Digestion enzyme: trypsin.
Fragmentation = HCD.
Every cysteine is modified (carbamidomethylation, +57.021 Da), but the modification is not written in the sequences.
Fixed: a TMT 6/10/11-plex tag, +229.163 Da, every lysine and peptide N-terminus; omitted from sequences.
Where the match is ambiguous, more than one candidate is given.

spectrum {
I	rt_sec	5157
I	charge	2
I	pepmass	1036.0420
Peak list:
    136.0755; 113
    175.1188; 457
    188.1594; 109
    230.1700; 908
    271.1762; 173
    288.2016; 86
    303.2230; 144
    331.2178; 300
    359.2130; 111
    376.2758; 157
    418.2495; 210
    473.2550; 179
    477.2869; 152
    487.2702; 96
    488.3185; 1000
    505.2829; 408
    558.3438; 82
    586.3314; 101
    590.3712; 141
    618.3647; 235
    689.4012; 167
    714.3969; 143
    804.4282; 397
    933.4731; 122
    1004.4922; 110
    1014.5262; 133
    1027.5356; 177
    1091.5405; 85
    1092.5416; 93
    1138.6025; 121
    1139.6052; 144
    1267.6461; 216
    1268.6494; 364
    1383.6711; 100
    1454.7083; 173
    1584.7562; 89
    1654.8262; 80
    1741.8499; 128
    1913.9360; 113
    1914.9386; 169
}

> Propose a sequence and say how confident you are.
TSSIADEGTYTLDSILR [secure]

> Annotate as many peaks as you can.
imm Y	136.0755
y1	175.1188
tag ion	230.1700
y2-NH3	271.1762
y2	288.2016
a1	303.2230
b1	331.2178
b2	418.2495
a3	477.2869
b3-H2O	487.2702
y4	488.3185
b3	505.2829
a4	590.3712
b4	618.3647
b5	689.4012
b6	804.4282
b7	933.4731
prec-NH3^2	1027.5356
b9	1091.5405
b9 M+1	1092.5416
y10	1138.6025
y10 M+1	1139.6052
y11	1267.6461

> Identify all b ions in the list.
b1, b2, b3, b4, b5, b6, b7 and b9.